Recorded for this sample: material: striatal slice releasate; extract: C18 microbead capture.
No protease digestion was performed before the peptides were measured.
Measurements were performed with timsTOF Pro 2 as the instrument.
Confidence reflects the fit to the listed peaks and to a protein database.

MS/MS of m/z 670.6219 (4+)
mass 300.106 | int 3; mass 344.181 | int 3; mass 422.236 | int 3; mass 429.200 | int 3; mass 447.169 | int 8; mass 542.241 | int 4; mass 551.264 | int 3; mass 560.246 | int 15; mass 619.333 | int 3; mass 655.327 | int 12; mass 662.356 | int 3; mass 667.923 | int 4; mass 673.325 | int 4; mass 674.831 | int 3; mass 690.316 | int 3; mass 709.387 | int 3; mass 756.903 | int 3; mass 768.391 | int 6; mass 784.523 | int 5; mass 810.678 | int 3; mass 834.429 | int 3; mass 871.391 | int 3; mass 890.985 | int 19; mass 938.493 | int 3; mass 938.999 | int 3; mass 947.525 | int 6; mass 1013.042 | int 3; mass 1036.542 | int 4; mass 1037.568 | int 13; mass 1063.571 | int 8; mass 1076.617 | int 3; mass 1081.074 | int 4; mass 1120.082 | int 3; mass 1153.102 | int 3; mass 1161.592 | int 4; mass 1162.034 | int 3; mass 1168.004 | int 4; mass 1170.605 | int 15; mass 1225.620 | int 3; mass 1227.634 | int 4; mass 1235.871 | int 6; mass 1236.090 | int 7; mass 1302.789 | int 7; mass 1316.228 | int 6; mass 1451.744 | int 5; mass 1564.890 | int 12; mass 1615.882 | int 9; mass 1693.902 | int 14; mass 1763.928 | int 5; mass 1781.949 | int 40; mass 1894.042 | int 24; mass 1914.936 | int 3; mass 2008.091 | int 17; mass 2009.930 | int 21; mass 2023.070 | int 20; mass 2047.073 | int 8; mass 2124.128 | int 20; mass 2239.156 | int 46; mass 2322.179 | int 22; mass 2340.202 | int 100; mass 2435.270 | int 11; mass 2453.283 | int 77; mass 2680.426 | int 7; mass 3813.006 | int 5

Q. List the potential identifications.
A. IIITDTEISEFDVKKSKNVPKQF
Reliability: 99%
Could also be: none

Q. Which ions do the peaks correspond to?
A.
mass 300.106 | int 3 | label n/a; mass 344.181 | int 3 | label int(TEI); mass 422.236 | int 3 | label y3; mass 429.200 | int 3 | label n/a; mass 447.169 | int 8 | label int(TDTE); mass 542.241 | int 4 | label n/a; mass 551.264 | int 3 | label n/a; mass 560.246 | int 15 | label n/a; mass 619.333 | int 3 | label n/a; mass 655.327 | int 12 | label n/a; mass 662.356 | int 3 | label n/a; mass 667.923 | int 4 | label n/a; mass 673.325 | int 4 | label n/a; mass 674.831 | int 3 | label n/a; mass 690.316 | int 3 | label n/a; mass 709.387 | int 3 | label n/a; mass 756.903 | int 3 | label n/a; mass 768.391 | int 6 | label n/a; mass 784.523 | int 5 | label n/a; mass 810.678 | int 3 | label n/a; mass 834.429 | int 3 | label n/a; mass 871.391 | int 3 | label n/a; mass 890.985 | int 19 | label y15++; mass 938.493 | int 3 | label n/a; mass 938.999 | int 3 | label y16-NH3++; mass 947.525 | int 6 | label y8; mass 1013.042 | int 3 | label n/a; mass 1036.542 | int 4 | label n/a; mass 1037.568 | int 13 | label n/a; mass 1063.571 | int 8 | label n/a; mass 1076.617 | int 3 | label n/a; mass 1081.074 | int 4 | label b19++; mass 1120.082 | int 3 | label y19++; mass 1153.102 | int 3 | label n/a; mass 1161.592 | int 4 | label y20-H2O++; mass 1162.034 | int 3 | label n/a; mass 1168.004 | int 4 | label n/a; mass 1170.605 | int 15 | label y20++; mass 1225.620 | int 3 | label n/a; mass 1227.634 | int 4 | label n/a; mass 1235.871 | int 6 | label n/a; mass 1236.090 | int 7 | label n/a; mass 1302.789 | int 7 | label y11; mass 1316.228 | int 6 | label n/a; mass 1451.744 | int 5 | label n/a; mass 1564.890 | int 12 | label y13; mass 1615.882 | int 9 | label n/a; mass 1693.902 | int 14 | label y14; mass 1763.928 | int 5 | label y15-NH3; mass 1781.949 | int 40 | label n/a; mass 1894.042 | int 24 | label y16; mass 1914.936 | int 3 | label n/a; mass 2008.091 | int 17 | label n/a; mass 2009.930 | int 21 | label n/a; mass 2023.070 | int 20 | label y17; mass 2047.073 | int 8 | label n/a; mass 2124.128 | int 20 | label y18; mass 2239.156 | int 46 | label y19; mass 2322.179 | int 22 | label y20-H2O; mass 2340.202 | int 100 | label y20; mass 2435.270 | int 11 | label y21-H2O; mass 2453.283 | int 77 | label y21; mass 2680.426 | int 7 | label n/a; mass 3813.006 | int 5 | label n/a